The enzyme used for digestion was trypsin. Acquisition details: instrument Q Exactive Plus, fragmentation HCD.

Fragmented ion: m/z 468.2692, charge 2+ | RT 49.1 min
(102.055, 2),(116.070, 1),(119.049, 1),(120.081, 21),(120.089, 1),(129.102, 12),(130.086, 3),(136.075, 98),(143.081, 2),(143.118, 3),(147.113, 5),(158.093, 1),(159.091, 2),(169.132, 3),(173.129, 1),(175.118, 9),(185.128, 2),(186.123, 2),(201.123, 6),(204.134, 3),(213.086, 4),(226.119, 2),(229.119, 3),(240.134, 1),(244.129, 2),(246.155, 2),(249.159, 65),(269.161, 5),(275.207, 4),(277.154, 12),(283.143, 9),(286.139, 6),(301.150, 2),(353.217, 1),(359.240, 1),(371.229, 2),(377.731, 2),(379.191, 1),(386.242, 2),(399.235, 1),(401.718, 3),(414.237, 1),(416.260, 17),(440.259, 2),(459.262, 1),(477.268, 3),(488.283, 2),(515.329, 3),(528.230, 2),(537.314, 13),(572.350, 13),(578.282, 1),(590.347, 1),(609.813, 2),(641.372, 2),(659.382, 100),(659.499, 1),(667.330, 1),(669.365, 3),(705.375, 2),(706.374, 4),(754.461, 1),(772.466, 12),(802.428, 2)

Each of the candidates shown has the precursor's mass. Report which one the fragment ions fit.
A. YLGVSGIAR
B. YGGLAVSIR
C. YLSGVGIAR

Answer: C

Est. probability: 99%
What each peak is: 136.075 Imm-Y, 158.093 y1-NH3, 173.129 int LS-CO, 175.118 y1, 185.128 int IA, 201.123 int LS, 226.119 int SGV-H2O, 244.129 int SGV, 246.155 y2, 249.159 a2, 277.154 b2, 301.150 int SGVG, 359.240 y3, 377.731 y8-H2O++, 399.235 y4-NH3, 416.260 y4, 459.262 precursor-H2O++, 515.329 y5, 572.350 y6, 641.372 y7-H2O, 659.382 y7, 754.461 y8-H2O, 772.466 y8